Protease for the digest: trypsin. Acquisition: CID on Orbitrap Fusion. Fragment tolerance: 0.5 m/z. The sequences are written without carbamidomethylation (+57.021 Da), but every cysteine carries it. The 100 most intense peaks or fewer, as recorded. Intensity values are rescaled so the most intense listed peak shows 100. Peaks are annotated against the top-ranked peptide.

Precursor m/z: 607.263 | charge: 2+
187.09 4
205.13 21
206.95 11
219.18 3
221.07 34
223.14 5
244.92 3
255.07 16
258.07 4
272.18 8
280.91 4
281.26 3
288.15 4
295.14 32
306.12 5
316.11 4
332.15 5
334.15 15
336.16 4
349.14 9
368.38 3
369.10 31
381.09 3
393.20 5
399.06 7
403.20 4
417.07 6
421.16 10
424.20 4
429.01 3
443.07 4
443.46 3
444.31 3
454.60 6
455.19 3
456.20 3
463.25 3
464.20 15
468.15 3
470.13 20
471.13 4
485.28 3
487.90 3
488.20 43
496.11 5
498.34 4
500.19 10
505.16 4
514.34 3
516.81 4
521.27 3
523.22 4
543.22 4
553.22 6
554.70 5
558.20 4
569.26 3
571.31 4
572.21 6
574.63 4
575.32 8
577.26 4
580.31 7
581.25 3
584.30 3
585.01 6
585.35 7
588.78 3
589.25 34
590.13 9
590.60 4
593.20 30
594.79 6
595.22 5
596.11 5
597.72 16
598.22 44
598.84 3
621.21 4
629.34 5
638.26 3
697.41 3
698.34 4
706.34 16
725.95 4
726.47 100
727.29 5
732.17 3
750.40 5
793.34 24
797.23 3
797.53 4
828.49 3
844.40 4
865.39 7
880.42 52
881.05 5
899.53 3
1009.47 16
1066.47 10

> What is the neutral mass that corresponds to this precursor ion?
From (m/z − 1.00728) × 2 we get 1212.511 Da.

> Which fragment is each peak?
y3 +SDK (349.14) | y4 +D (464.20) | y5 +E (593.20) | y6 +L (706.34) | y7 +S (793.34) | y8 +S (880.42) | y9 +E (1009.47) | y10 +G (1066.47) | b2 +FG (205.13) | b3 +E (334.15) | b4 +S (421.16) | b6 +SL (621.21) | b7 +E (750.40) | b8 +D (865.39) | y3-17 (332.15) | y5-18 (575.32) | b2-18 (187.09) | b3-18 (316.11) | b4-18 (403.20) | a3 (306.12) | a4 (393.20) | parent-18^2 (598.22)

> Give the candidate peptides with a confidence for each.
FGESSLEDSDK, probability 99%

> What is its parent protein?
DUF6815 domain-containing protein (AB1Y20_007613, A0AB34IVD7), residues 238 to 248.

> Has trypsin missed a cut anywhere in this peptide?
No missed sites.

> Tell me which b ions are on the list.
b2, b3, b4, b6, b7 and b8.

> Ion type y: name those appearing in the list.
y3, y4, y5, y6, y7, y8, y9 and y10.